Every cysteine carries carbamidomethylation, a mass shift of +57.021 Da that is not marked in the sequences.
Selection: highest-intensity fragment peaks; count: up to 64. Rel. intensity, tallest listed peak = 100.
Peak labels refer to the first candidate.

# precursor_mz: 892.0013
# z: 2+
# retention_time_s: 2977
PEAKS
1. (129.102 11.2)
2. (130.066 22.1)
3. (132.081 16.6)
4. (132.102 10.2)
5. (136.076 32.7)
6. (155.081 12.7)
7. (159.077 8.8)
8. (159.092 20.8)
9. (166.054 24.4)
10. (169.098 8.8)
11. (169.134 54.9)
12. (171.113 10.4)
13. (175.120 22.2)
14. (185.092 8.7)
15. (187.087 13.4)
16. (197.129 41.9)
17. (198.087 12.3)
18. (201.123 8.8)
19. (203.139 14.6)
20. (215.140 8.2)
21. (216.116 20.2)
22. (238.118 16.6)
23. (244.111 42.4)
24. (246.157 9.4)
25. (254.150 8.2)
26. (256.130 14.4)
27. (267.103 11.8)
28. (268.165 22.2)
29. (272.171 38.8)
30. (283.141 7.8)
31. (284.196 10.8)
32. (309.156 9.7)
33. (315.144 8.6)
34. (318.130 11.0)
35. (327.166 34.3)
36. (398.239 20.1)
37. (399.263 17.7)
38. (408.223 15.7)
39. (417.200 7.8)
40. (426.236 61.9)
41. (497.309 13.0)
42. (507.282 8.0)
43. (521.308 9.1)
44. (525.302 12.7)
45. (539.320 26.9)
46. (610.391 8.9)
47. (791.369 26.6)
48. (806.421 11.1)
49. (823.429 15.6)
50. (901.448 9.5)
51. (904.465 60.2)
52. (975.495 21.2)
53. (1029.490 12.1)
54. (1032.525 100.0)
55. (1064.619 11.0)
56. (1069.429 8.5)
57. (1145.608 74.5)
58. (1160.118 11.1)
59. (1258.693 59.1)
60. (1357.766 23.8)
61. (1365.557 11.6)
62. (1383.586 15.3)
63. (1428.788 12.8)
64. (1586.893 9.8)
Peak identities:
- 175.12: y1+ +R
- 904.47: y9+
- 975.50: y10+ +A
- 1032.53: y11+ +G
- 1145.61: y12+ +L
- 1258.69: y13+ +I
- 1357.77: y14+ +V
- 1428.79: y15+ +A
- 197.13: b2+ +VP
- 254.15: b3+ +G
- 426.24: b5+ +TA
- 525.30: b6+ +V
- 408.22: b5-H2O+
- 169.13: a2+
- 398.24: a5+
- 497.31: a6+
- 155.08: int PG
- 159.08: int GT
- 169.10: int AP
- 171.11: int AV
- 238.12: int PGT-H2O
- 256.13: int PGT
- 284.20: int AVI
- 327.17: int PGTA
- 539.32: int PGTAVI
Proposed peptide: VPGTAVILGAPTAQGGAFR, 99%
PTMs: none
Chemical formula: C80H131N23O23
Intensity explained: 56%
Backbone bonds with an ion: 10 of 18

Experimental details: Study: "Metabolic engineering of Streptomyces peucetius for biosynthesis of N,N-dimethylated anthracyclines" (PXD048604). Sample source (organism): Streptomyces peucetius subsp. caesius. The peptides result from digestion with trypsin. Run on Q Exactive HF, fragmented with HCD.